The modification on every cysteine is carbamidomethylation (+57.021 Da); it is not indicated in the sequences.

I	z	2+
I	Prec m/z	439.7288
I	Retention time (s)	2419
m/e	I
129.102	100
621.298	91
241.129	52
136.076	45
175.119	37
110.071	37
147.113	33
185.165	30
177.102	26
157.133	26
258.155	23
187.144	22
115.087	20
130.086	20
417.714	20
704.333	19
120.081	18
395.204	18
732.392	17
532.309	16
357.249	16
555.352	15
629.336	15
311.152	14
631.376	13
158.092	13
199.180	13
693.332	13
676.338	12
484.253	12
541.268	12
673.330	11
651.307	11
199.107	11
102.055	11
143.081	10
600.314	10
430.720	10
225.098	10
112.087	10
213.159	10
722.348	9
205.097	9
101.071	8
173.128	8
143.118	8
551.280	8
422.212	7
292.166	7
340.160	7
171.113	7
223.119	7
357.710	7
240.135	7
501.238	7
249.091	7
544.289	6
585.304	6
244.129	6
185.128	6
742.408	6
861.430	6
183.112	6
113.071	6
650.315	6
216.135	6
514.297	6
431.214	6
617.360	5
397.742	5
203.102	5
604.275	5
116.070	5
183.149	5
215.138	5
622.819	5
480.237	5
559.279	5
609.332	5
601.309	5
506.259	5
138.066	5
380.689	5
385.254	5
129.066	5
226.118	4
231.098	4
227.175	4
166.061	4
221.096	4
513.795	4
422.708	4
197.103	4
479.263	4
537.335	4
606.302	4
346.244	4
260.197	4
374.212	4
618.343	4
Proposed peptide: TRPEGYR (fair, 75%)
Measured neutral mass: 877.443 Da
Peak identities:
mz,ion
175.119,y(1) +R
395.204,y(3) +GY
621.298,y(5) +PE
311.152,y(5)^2
258.155,b(2) +TR
484.253,b(4) +PE
541.268,b(5) +G
704.333,b(6) +Y
158.092,y(1)-17
604.275,y(5)-17
380.689,y(6)-17^2
241.129,b(2)-17
676.338,a(6)
430.720,precursor-18^2
431.214,precursor-17^2
102.055,E immonium
112.087,R-17 immonium
136.076,Y immonium

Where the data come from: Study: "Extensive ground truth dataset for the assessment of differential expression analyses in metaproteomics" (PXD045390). Proteins were proteolysed with trypsin. Precursors were fragmented using HCD; instrument: Orbitrap Exploris 480.